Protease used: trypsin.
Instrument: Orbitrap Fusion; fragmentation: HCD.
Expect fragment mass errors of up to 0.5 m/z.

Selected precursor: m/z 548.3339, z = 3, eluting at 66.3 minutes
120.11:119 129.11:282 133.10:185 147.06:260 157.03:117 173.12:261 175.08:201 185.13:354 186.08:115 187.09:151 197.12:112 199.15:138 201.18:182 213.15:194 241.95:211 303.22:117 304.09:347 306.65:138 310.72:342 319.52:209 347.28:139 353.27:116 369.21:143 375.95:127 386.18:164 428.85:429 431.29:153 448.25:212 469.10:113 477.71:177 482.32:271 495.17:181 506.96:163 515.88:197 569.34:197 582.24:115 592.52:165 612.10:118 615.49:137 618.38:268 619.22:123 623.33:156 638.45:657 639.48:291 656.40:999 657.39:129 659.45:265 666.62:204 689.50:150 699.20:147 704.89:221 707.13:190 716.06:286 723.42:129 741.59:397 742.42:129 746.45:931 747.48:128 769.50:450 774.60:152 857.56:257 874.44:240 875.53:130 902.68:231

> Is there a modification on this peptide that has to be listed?
No.

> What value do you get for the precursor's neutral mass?
It comes to 1641.980 Da, via (m/z − 1.00728) × 3.

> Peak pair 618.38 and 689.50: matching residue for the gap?
Observed 71.12, residue mass 71.04, matched to alanine (A).

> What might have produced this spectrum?
RVLLSSLQGAAVTSIK 99%

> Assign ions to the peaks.
147.06 = y1 +K, 347.28 = y3 +SI, 448.25 = y4 +T, 618.38 = y6 +AV, 689.50 = y7 +A, 746.45 = y8 +G, 874.44 = y9 +Q, 369.21 = b3 +RVL, 185.13 = b3²⁺, 482.32 = b4 +L, 569.34 = b5 +S, 656.40 = b6 +S, 769.50 = b7 +L, 477.71 = b9²⁺ +QG, 428.85 = y9-H2O²⁺, 129.11 = a1 or y1-H2O, 619.22 = y6 isotope, 657.39 = b6 isotope, 747.48 = y8 isotope, 875.53 = y9 isotope

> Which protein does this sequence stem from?
DNA-directed RNA polymerase subunit alpha (rpoA, A0ABU5LQ60, Sphingomonas sanguinis), residues 49 to 64 (other genes whose proteins hold it: 1).

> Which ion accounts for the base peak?
You are looking at b6 at m/z 656.40, which corresponds to the first 6 residues (RVLLSS), charge 1+.

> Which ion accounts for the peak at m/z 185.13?
That peak, m/z 185.13, is b3²⁺: the first 3 residues (RVL), charge 2+.

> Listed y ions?
y1, y3, y4, y6, y7, y8 and y9.